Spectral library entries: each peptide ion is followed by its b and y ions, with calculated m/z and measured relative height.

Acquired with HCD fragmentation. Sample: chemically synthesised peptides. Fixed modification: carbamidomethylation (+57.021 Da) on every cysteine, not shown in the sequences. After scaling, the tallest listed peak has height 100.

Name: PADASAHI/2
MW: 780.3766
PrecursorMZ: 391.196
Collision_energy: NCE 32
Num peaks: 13
132.102 10 y1
169.097 29 b2
269.161 100 y2
284.124 35 b3
325.648 8 b7++
340.198 14 y3
355.161 13 b4
427.230 12 y4
442.193 7 b5
498.267 21 y5
513.230 7 b6
613.294 30 y6
684.331 52 y7

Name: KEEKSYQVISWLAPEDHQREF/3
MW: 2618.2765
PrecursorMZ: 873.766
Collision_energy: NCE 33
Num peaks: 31
166.086 5 y1
226.119 2 y3++
258.145 4 b2
358.677 7 y5++
416.191 5 y6++
447.222 3 b7++
451.230 5 y3
480.712 3 y7++
496.756 8 b8++
515.282 7 b4
529.239 61 y8++
553.298 8 b9++
564.757 20 y9++
579.289 13 y4
596.814 5 b10++
602.314 3 b5
689.854 3 b11++
714.339 2 y11++
716.347 57 y5
765.378 5 b6
831.374 15 y6
893.436 12 b7
960.417 9 y7
992.505 15 b8
1057.470 100 y8
1105.589 10 b9
1128.507 48 y9
1192.621 7 b10
1241.591 18 y10
1427.670 2 y11
1514.702 3 y12

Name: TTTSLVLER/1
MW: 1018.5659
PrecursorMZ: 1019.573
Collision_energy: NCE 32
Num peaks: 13
175.119 100 y1
203.103 7 b2
304.162 10 y2
391.182 15 b4
417.246 16 y3
504.266 22 b5
516.314 10 y4
603.335 20 b6
629.398 9 y5
716.419 16 b7
817.478 7 y7
845.461 3 b8
918.525 6 y8

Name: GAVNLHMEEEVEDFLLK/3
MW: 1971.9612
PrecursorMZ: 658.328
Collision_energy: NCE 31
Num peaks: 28
129.066 19 b2
147.113 36 y1
187.144 28 y3++
228.134 19 b3
260.197 36 y2
373.281 21 y3
432.247 2 y7++
520.349 32 y4
555.748 6 b10++
592.320 12 b6
635.376 42 y5
691.331 6 y11++
723.361 8 b7
759.861 43 y12++
764.419 100 y6
816.403 14 y13++
852.403 17 b8
863.487 41 y7
873.424 44 y14++
913.935 8 b16++
922.959 31 y15++
981.446 23 b9
992.530 17 y8
1110.488 47 b10
1121.573 13 y9
1209.557 4 b11
1250.615 20 y10
1381.656 25 y11

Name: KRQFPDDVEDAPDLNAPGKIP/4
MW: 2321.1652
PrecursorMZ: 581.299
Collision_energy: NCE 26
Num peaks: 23
116.071 42 y1
229.155 7 y2
256.166 31 y5++
291.684 4 y6++
414.271 4 y4
444.222 7 b7++
493.756 7 b8++
511.324 62 y5
558.278 9 b9++
582.361 13 y6
604.623 27 b16+++
615.791 20 b10++
651.310 71 b11++
696.404 7 y7
699.836 4 b12++
736.375 16 b20+++
757.350 100 b13++
813.892 42 b14++
870.913 31 b15++
906.432 20 b16++
983.469 2 b18++
986.505 2 b8
1047.516 2 b19++

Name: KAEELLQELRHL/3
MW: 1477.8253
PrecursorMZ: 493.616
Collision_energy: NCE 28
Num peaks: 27
132.102 13 y1
200.139 5 b2
269.161 14 y2
269.677 15 y4++
329.182 4 b3
334.198 8 y5++
342.700 6 b6++
398.227 21 y6++
406.729 3 b7++
425.262 19 y3
454.769 15 y7++
458.225 14 b4
511.311 12 y8++
538.346 39 y4
571.309 75 b5
575.833 13 y9++
605.843 20 b10++
640.354 43 y10++
667.389 78 y5
674.373 39 b11++
675.872 100 y11++
684.393 36 b6
795.447 55 y6
812.451 7 b7
908.531 8 y7
941.494 5 b8
1021.615 2 y8

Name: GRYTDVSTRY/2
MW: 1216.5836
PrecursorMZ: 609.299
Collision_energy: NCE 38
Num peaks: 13
182.081 11 y1
214.130 13 b2
338.182 6 y2
518.762 21 b9++
526.262 16 y4
593.268 100 b5
625.330 71 y5
692.336 25 b6
740.357 29 y6
779.368 24 b7
841.405 54 y7
880.416 8 b8
1004.468 32 y8

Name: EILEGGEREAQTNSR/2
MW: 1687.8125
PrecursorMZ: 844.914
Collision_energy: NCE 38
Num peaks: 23
175.119 39 y1
243.134 100 b2
262.151 14 y2
356.218 11 b3
376.194 7 y3
477.242 18 y4
481.244 29 y8++
574.276 4 y10++
602.787 93 y11++
605.300 14 y5
667.308 7 y12++
676.337 39 y6
723.850 11 y13++
728.346 7 b7
780.392 32 y14++
805.380 29 y7
884.447 11 b8
1013.490 7 b9
1084.527 7 b10
1212.585 7 b11
1313.633 4 b12
1427.676 4 b13
1514.708 7 b14

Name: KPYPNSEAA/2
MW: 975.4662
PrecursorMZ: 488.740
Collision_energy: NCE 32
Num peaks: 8
161.092 66 y2
226.155 20 b2
389.218 26 b3
588.262 8 y6
600.314 20 b5
687.346 29 b6
816.389 100 b7
887.426 32 b8

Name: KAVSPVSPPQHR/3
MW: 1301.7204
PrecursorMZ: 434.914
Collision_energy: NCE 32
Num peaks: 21
175.119 19 y1
200.139 6 b2
242.150 3 b5++
269.148 18 y4++
299.208 6 b3
312.178 8 y2
317.675 47 y5++
335.200 2 b7++
361.191 4 y6++
386.240 38 b4
440.236 9 y3
459.251 4 y8++
483.293 21 b5
537.289 100 y4
582.361 23 b6
634.342 70 y5
669.393 13 b7
721.374 53 y6
820.442 5 y7
917.495 2 y8
1004.527 2 y9

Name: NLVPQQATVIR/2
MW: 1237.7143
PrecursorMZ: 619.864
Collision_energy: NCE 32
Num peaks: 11
175.119 3 y1
228.134 32 b2
327.203 27 b3
456.767 24 y8++
488.319 2 y4
506.301 4 y9++
559.356 3 y5
687.415 8 y6
815.473 3 y7
912.526 100 y8
1011.595 7 y9

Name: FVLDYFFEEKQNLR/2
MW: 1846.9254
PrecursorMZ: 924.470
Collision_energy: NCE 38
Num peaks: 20
175.119 29 y1
247.144 100 b2
288.203 10 y2
360.228 7 b3
402.246 16 y3
475.255 19 b4
530.305 24 y4
532.280 8 y8++
605.814 7 y9++
638.318 3 b5
658.399 44 y5
687.346 5 y10++
744.859 2 y11++
787.442 43 y6
916.485 47 y7
1063.553 74 y8
1210.621 54 y9
1373.685 27 y10
1488.712 25 y11
1601.796 16 y12

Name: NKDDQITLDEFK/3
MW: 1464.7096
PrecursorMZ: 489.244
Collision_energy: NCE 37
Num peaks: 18
147.113 44 y1
237.103 2 b4++
243.145 19 b2
294.181 100 y2
301.132 3 b5++
326.171 8 y5++
358.172 35 b3
376.695 1 y6++
408.198 2 b7++
423.224 26 y3
473.199 30 b4
538.251 64 y4
601.258 51 b5
651.335 50 y5
714.342 6 b6
752.383 65 y6
815.389 1 b7
865.467 5 y7

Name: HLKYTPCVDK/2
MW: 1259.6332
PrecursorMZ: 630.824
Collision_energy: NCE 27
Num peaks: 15
147.113 12 y1
251.150 96 b2
262.140 8 y2
379.245 8 b3
500.258 4 b8++
557.771 17 b9++
562.294 12 y9++
618.292 29 y5
643.356 8 b5
719.339 12 y6
882.403 42 y7
999.508 8 b8
1010.498 100 y8
1114.535 8 b9
1123.582 12 y9